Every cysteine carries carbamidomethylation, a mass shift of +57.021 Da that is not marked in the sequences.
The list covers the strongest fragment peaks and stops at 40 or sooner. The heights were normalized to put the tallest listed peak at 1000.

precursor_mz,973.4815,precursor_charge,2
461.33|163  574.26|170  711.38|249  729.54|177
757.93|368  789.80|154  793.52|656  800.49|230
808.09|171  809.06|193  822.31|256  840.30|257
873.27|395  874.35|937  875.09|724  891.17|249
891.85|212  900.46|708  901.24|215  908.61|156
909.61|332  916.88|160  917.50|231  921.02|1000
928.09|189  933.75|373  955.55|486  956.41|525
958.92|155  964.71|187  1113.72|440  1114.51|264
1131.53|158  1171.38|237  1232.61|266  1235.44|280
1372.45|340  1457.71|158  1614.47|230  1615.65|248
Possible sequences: {"ISCAGPQTYKEHLEGQK": "very strong"}
PTMs: only the fixed ones
Formula: C83H132N24O28S
Monoisotopic mass: 1944.9364 Da
Precursor error: +6.2 ppm
Protein's organism: Homo sapiens
Neutral mass: 1944.948 Da
Order taken from the database: P6-Q7, Y9-K10, L13-E14, G15-Q16
Peak labels:
461.33 → y4+ or a5+
574.26 → y5+
711.38 → y6+
729.54 → y12++
757.93 → y13++
793.52 → y14++
808.09 → b14++
822.31 → y7-H2O+
840.30 → y7+
873.27 → y15++
900.46 → b16++
916.88 → y16++
964.71 → parent-H2O++
1131.53 → y9+
1232.61 → y10+
1235.44 → b11+
1372.45 → b12+
1457.71 → y12+
1614.47 → b14+
1615.65 → b14+ iso1

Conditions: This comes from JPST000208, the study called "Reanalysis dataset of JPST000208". The sample was obtained from Homo sapiens. The protease here was trypsin. Run on LTQ Orbitrap Velos. Fragment tolerance: 0.5 m/z.